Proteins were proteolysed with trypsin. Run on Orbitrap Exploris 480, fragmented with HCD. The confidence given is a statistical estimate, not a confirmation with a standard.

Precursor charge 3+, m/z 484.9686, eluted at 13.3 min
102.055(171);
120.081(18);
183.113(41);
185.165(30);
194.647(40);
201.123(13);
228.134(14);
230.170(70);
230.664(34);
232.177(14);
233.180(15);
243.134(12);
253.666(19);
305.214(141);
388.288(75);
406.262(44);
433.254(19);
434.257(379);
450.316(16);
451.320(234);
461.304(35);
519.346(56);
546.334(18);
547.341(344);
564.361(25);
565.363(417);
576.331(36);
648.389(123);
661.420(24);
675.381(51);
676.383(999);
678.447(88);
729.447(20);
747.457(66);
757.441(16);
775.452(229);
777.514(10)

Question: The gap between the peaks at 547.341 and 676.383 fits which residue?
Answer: The residue mass of glutamate (E) is 129.043, which matches the gap of 129.042.

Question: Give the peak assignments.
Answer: 451.320: y1 +K[TMTpro]; 565.363: y2 +N; 678.447: y3 +L; 777.514: y4 +V; 434.257: b1 +[TMTpro]-E; 547.341: b2 +I; 676.383: b3 +E; 775.452: b4 +V; 661.420: y3-17; 757.441: b4-18; 406.262: a1; 519.346: a2; 648.389: a3; 747.457: a4; 228.134: LN internal; 243.134: IE internal; 102.055: imm E; 305.214: tag ion

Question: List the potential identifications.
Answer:
1) [TMTpro]-EIEVLNK[TMTpro] - 0.99

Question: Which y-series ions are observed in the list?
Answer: y1, y2, y3 and y4.

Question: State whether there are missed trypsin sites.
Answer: None.

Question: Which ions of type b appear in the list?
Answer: b1, b2, b3 and b4.